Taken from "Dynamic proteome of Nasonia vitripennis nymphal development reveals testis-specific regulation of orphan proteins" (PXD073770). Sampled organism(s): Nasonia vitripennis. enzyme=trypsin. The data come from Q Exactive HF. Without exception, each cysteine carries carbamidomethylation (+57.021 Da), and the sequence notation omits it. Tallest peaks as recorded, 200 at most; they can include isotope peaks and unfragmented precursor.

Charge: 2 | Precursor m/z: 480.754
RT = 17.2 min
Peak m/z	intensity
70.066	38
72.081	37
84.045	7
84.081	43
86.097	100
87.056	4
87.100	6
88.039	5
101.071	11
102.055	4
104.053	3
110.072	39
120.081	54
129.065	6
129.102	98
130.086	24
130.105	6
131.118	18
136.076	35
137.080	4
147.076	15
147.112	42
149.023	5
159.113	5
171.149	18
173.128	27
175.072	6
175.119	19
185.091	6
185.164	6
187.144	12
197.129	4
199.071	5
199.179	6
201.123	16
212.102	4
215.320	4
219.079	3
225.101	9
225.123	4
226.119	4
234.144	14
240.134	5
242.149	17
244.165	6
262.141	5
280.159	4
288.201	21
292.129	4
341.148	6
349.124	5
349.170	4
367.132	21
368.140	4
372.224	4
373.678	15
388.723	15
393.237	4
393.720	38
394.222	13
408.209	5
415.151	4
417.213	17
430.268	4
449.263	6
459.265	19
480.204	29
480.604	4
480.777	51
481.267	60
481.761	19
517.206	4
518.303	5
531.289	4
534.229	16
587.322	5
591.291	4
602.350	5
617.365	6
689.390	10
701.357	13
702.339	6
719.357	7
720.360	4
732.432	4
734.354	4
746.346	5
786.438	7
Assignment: LQQELDSK - 95%
Mods: none; Molecular formula: C40H69N11O16; Cleavages seen: 5 of 7; Protein match: Nuclear migration protein nudC (100114153, A0A7M7IMM4); Protein positions: 117-124; Organism: Nasonia vitripennis; Precursor neutral mass: 959.493 Da; Order not fixed by the main ion series: L1-Q2, E4-L5
Peak annotations: immonium E-H2O = 84.045 | immonium K-NH3 = 84.081 | immonium L/I = 86.097 | immonium L/I isotope = 87.100 | immonium D = 88.039 | immonium Q = 101.071 | immonium E = 102.055 | y1-H2O = 129.102 | y1-NH3 = 130.086 | y1-H2O isotope = 130.105 | y1 = 147.112 | b2-NH3 = 225.123 | y2 = 234.144 | b2 = 242.149 | y3 = 349.170 | y5 = 591.291 | y6 = 719.357 | y6 isotope = 720.360